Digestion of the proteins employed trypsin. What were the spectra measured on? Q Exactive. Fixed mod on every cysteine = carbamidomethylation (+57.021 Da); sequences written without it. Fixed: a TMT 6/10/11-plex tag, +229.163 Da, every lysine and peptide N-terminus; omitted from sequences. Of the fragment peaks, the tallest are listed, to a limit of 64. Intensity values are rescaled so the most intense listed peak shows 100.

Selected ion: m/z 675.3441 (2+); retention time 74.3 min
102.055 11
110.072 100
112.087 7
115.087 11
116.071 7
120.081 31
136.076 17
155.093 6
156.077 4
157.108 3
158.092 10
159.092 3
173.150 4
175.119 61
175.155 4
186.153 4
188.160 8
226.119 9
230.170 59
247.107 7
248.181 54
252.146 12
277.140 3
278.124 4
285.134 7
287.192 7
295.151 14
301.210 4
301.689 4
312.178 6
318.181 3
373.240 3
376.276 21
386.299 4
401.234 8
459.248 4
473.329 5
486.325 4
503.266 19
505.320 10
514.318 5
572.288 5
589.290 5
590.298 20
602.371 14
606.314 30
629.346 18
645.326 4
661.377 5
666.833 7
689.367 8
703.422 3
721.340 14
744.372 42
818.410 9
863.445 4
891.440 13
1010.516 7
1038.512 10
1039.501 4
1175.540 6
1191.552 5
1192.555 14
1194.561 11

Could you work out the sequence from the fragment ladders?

The 2+ precursor at m/z 675.3441 corresponds to a neutral mass of 1348.674 Da.

Reading from the C-terminal end, the y series starts at water plus a proton (19.018):
y1 175.119: +156.101 = R
y2 312.178: +137.059 = H
y3 459.248: +147.070 = F
y4 606.314: +147.066 = F
y5 721.340: +115.026 = D
End of the y ladder to MH+: 628.34 = an unread stretch

b series read N-terminus first; origin at a proton (1.007):
b1 287.192: +286.185 = G with the terminal +229.16
b2 401.234: +114.042 = N
b3 514.318: +113.084 = L/I
b4 629.346: +115.028 = D
b5 744.372: +115.026 = D
b6 891.440: +147.068 = F
b7 1038.512: +147.072 = F
Delta (MH+ - H2O - last b): 293.16 = possibly H + R

matched_peptide = GNLDDFFHR; calculated_mass = 1348.673 Da. Telling L from I takes more than these masses.

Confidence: 99%
Fragment assignments: 110.072: imm. H, 112.087: imm. R-NH3, 120.081: imm. F, 157.108: y1-H2O, 158.092: y1-NH3, 175.119: y1, 230.170: intact tag, 285.134: int. FH, 287.192: b1, 295.151: y2-NH3, 312.178: y2, 373.240: a2, 401.234: b2, 459.248: y3, 486.325: a3, 514.318: b3, 589.290: y4-NH3, 606.314: y4, 629.346: b4, 666.833: precursor-NH3++, 721.340: y5, 744.372: b5, 863.445: a6, 891.440: b6, 1010.516: a7, 1038.512: b7